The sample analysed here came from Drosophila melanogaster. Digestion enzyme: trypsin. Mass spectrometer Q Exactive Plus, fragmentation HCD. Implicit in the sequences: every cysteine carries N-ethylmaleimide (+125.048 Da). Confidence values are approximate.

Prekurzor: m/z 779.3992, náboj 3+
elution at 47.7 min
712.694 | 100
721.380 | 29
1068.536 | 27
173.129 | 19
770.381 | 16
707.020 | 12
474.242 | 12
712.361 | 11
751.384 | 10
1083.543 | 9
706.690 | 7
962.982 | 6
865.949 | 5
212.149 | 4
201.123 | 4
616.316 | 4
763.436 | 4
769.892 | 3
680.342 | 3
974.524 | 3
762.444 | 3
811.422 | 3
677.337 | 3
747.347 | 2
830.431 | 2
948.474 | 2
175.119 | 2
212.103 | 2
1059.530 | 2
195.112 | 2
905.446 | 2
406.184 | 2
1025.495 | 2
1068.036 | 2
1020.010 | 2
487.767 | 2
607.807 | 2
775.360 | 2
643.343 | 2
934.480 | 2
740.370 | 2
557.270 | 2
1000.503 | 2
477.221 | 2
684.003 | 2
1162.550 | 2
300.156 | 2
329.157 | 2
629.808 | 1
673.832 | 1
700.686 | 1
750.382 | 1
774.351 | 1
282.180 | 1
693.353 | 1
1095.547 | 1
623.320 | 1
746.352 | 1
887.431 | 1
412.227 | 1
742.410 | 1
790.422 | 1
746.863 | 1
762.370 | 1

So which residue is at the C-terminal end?
Lysine, symbol K.

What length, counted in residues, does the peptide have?
Residues: 22.

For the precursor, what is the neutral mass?
Evaluating 3 × (m/z − 1.00728) gives 2335.176 Da.

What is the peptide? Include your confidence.
SIPNGHASILDQESK[Label:13C(6)15N(2)]PNQAEGK[Label:13C(6)15N(2)] (very strong, 99%)

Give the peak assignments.
173.129 = a2 | 201.123 = b2 | 212.149 = y2 | 406.184 = PNGH internal | 477.221 = PNGHA internal | 487.767 = y9++ | 607.807 = y11-NH3++ | 616.316 = y11++ | 673.832 = y12++ | 677.337 = b7 | 680.342 = y19+++ | 712.694 = y20+++ | 746.352 = b8-H2O | 747.347 = b8-NH3 | 751.384 = y7 | 830.431 = y15++ | 865.949 = y16++ | 934.480 = y17++ | 962.982 = b18++ | 974.524 = y9 | 1020.010 = y19++ | 1059.530 = y20-H2O++ | 1068.536 = y20++